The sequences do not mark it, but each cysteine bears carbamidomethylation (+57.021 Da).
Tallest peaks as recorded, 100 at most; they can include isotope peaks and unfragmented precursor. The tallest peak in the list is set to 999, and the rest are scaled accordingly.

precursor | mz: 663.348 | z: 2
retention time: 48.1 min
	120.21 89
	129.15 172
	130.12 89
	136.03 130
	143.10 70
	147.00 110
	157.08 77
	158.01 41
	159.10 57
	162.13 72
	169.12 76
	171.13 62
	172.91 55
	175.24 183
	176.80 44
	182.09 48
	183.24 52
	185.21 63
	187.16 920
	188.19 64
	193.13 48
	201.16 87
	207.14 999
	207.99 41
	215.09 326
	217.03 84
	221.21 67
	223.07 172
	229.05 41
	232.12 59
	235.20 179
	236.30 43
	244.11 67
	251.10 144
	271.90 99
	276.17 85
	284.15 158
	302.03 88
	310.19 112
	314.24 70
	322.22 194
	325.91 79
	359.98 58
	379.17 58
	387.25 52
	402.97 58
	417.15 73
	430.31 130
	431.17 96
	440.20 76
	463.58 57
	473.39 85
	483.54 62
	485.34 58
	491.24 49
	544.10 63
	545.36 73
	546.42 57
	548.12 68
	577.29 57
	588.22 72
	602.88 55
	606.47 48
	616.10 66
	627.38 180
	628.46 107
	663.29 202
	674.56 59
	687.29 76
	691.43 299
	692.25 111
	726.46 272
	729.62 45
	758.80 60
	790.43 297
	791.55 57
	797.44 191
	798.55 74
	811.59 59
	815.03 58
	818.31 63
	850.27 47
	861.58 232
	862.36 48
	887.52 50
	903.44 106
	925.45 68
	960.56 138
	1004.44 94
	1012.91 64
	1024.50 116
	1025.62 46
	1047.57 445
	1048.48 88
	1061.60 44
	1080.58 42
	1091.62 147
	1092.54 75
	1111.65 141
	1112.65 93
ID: TLSYAVNM[Oxidation]AALR 99%
Elemental formula: C57H96N16O18S
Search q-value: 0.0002
Residues the ladder does not order: T1-L2, A9-L11
Peaks accounted for: 187.16 -> a2+; 215.09 -> b2+; 691.43 -> y6+; 790.43 -> y7+; 861.58 -> y8+; 175.24 -> y1+; 284.15 -> b3-H2O+; 1111.65 -> y10+; 430.31 -> y4+; 136.03 -> Imm-Y; 1024.50 -> y9+; 692.25 -> y6+ M+1; 1112.65 -> y10+ M+1; 302.03 -> b3+; 791.55 -> y7+ M+1; 577.29 -> y5+; 1025.62 -> y9+ M+1

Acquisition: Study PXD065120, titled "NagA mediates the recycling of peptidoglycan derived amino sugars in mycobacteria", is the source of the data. The sample originates from Mycolicibacterium smegmatis. Conditions of this sample: material: whole cells; medium: Middlebrook 7H9; time: mid-exponential phase (OD600 0.8); genotype: nagA deletion mutant. Enzyme used for proteolysis: trypsin. The experiment used Orbitrap Fusion as its mass spectrometer. Expect fragment mass errors of up to 0.5 m/z.